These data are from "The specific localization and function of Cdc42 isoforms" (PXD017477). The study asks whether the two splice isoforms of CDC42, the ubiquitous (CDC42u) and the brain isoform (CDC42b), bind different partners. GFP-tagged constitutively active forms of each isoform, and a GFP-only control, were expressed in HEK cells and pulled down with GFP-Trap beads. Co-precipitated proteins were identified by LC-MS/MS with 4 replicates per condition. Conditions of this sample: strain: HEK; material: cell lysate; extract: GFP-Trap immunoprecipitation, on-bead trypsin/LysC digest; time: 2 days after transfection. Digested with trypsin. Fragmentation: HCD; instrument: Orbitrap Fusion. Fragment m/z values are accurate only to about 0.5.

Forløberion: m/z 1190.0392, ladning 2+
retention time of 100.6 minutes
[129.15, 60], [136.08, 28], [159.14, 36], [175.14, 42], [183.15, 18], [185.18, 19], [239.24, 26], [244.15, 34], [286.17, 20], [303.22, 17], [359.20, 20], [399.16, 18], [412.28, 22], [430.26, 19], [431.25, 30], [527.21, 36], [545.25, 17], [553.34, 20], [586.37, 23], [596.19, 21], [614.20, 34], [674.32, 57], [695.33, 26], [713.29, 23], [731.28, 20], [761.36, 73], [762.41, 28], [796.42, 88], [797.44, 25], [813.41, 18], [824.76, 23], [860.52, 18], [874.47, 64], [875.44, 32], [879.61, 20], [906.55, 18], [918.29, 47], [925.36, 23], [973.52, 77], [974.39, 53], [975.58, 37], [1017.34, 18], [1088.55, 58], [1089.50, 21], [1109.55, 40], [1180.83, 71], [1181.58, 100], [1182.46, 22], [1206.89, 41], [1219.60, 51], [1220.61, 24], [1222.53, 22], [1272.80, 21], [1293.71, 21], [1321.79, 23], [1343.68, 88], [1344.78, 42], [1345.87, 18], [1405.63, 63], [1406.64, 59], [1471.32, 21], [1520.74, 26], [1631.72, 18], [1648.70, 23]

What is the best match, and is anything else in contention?
EGGWDSVQDWMDVLSGGEKQR (secure, 99%)

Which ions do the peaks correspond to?
973.52 = y9; 761.36 = y7; 1180.83 = prec-H2O^2; 874.47 = y8; 1405.63 = y12; 1406.64 = y12+i; 1088.55 = y10; 674.32 = y6; 1219.60 = y11; 918.29 = y16^2; 175.14 = y1; 527.21 = b5-H2O; 244.15 = b3; 614.20 = b6-H2O; 875.44 = y8+i; 431.25 = y3; 762.41 = y7+i; 1520.74 = y13; 1220.61 = y11+i; 1648.70 = y14; 713.29 = b7-H2O; 412.28 = b4-H2O; 1089.50 = y10+i; 286.17 = y2-NH3; 731.28 = b7; 430.26 = b4; 1631.72 = y14-NH3; 303.22 = y2; 545.25 = b5